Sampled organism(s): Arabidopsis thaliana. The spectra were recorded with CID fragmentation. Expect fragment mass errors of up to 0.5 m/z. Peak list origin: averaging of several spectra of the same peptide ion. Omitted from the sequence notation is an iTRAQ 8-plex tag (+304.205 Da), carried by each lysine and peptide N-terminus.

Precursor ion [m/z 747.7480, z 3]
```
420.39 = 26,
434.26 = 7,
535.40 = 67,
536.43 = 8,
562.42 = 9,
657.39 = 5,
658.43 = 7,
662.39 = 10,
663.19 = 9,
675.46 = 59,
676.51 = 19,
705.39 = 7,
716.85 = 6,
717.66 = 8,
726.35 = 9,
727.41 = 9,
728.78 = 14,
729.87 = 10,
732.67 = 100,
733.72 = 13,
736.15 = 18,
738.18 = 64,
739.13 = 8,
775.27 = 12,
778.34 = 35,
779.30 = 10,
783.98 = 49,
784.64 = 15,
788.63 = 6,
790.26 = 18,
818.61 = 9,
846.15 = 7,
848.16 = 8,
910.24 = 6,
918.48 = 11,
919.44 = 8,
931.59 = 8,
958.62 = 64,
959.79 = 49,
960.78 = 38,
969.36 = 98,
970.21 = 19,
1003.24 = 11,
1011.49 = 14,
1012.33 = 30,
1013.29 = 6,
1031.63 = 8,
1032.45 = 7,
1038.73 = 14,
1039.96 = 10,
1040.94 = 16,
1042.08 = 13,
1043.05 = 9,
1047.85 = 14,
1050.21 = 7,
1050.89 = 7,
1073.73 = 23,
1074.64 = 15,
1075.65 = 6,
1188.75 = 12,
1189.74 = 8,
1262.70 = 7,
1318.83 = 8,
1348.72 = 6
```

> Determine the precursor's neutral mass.
Using (m/z − 1.00728) × 3, the mass is 2240.222 Da.

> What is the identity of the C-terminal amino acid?
R (arginine).

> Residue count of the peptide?
Number of residues: 14.

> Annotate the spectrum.
y4+ (434.26), b2+ (535.40), b2+ isotope (536.43), y6-H2O+ (657.39), y6-NH3+ (658.43), b6++ (662.39), y6+ (675.46), y6+ isotope (676.51), b7-H2O++ (717.66), b7++ (726.35), y10++ (732.67), b4+ (778.34), b4+ isotope (779.30), b8++ (783.98), y11++ or y7+ (790.26), b9++ (848.16), y8+ or y13++ (918.48), y9+ (1031.63)

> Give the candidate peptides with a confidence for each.
TEQDKLQDQISTAR 99%

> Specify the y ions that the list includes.
y4, y6, y9 and y10.

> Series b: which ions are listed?
b2, b4, b6, b7, b8 and b9.

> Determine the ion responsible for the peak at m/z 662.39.
The m/z 662.39 peak is b6++, meaning the first 6 residues (TEQDKL), charge 2+.